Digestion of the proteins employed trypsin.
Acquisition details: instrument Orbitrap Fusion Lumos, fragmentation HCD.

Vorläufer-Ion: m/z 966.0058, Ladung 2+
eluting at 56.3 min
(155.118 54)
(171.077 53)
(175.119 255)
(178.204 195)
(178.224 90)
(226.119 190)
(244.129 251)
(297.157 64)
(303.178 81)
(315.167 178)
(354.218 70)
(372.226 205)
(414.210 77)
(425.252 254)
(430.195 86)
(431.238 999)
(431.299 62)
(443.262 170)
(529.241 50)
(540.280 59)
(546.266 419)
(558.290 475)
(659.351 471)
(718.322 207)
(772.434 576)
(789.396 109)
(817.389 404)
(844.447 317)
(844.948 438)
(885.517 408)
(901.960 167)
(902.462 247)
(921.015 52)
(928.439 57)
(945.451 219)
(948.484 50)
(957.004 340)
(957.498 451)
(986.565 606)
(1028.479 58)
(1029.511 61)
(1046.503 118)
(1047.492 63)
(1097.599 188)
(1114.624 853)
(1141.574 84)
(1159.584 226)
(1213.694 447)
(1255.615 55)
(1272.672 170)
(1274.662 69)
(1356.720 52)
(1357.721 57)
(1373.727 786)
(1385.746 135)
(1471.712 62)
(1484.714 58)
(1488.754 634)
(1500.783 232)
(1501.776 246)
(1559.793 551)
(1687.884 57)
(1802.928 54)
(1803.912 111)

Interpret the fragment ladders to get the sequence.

Charge 2+ and m/z 966.0058 put the neutral mass of the precursor at 1929.997 Da.

y-ion ladder, read starting at the C-terminus, from H2O plus a proton (19.018):
y1 175.119: +156.101 = R
y2 303.178: +128.059 = Q
y3 431.238: +128.060 = Q
y4 546.266: +115.028 = D
y5 659.351: +113.085 = L/I
y6 772.434: +113.083 = L/I
y7 885.517: +113.083 = L/I
y8 986.565: +101.048 = T
y9 1114.624: +128.059 = Q
y10 1213.694: +99.070 = V
y11 1373.727: +160.033 = C(+57.02)
y12 1488.754: +115.027 = D
y13 1559.793: +71.039 = A
y14 1687.884: +128.091 = K
y15 1802.928: +115.044 = D
Gap between the last y ion and the whole peptide (MH+): 128.08 = K

Starting from a proton (1.007), the b series reads from the N-terminus:
b2 244.129: +243.122 = maybe D + K, or R + S; order not shown
b3 372.226: +128.097 = K
b4 443.262: +71.036 = A
b5 558.290: +115.028 = D
b6 718.322: +160.032 = C(+57.02)
b7 817.389: +99.067 = V
b8 945.451: +128.062 = Q
b9 1046.503: +101.052 = T
b10 1159.584: +113.081 = L/I
b11 1272.672: +113.088 = L/I
b12 1385.746: +113.074 = L/I
b13 1500.783: +115.037 = D
Mass difference, last b ion to MH+ minus H2O: 412.21 = a gap, not read here

With a calculated mass of 1929.994 Da, KDKADC[+57.0215]VQTLLLDQQR is the matched peptide. The mass differences alone cannot distinguish L from I.

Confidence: very high
Annotation:
| m/z | ion |
|---|---|
| 175.119 | y1 |
| 226.119 | b2-H2O |
| 244.129 | b2 |
| 303.178 | y2 |
| 315.167 | internal DKA |
| 354.218 | b3-H2O |
| 372.226 | b3 |
| 414.210 | y3-NH3 |
| 425.252 | b4-H2O |
| 430.195 | internal DKAD |
| 431.238 | y3 |
| 443.262 | b4 |
| 529.241 | y4-NH3 |
| 540.280 | b5-H2O |
| 546.266 | y4 |
| 558.290 | b5 |
| 659.351 | y5 |
| 718.322 | b6 |
| 772.434 | y6 |
| 789.396 | a7 |
| 817.389 | b7 |
| 844.447 | y14^2 |
| 844.948 | y14^2 iso1 |
| 885.517 | y7 |
| 901.960 | y15^2 |
| 902.462 | y15^2 iso1 |
| 945.451 | b8 |
| 957.004 | parent-H2O^2 |
| 957.498 | parent-NH3^2 |
| 986.565 | y8 |
| 1028.479 | b9-H2O |
| 1046.503 | b9 |
| 1097.599 | y9-NH3 |
| 1114.624 | y9 |
| 1141.574 | b10-H2O |
| 1159.584 | b10 |
| 1213.694 | y10 |
| 1272.672 | b11 |
| 1373.727 | y11 |
| 1385.746 | b12 |
| 1488.754 | y12 |
| 1500.783 | b13 |
| 1501.776 | b13 iso1 |
| 1559.793 | y13 |
| 1687.884 | y14 |
| 1802.928 | y15 |